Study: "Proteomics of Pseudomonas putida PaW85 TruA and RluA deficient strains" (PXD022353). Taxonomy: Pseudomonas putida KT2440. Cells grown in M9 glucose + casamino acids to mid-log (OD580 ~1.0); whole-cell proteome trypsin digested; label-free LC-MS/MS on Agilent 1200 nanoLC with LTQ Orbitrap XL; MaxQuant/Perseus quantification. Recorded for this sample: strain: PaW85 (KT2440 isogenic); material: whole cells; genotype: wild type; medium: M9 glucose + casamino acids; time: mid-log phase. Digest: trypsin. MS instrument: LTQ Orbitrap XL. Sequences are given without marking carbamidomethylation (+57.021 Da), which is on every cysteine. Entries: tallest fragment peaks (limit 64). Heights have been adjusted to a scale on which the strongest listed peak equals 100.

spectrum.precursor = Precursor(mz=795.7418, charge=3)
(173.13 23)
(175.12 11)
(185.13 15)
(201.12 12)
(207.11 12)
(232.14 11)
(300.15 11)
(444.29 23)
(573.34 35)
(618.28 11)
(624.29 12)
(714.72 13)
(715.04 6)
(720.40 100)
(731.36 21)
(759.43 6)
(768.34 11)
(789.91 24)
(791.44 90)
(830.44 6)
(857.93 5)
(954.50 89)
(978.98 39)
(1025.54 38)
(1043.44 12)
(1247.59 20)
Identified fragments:
175.12,y1
232.14,y2
444.29,y4
573.34,y5
720.40,y6
791.44,y7
954.50,y8
1025.54,y9
185.13,b2
300.15,b3
1247.59,b11
624.29,b11++
Peptide matches:
- LADSNQFKVEDLAYAFELVGR (prob. 99%)
Modified residues: none; Theoretical neutral mass: 2384.2012 Da; Mass error: +1.0 ppm; Backbone bonds with an ion: 11 of 20; Residues the ladder does not order: L1-A2, S4-D11, L18-V19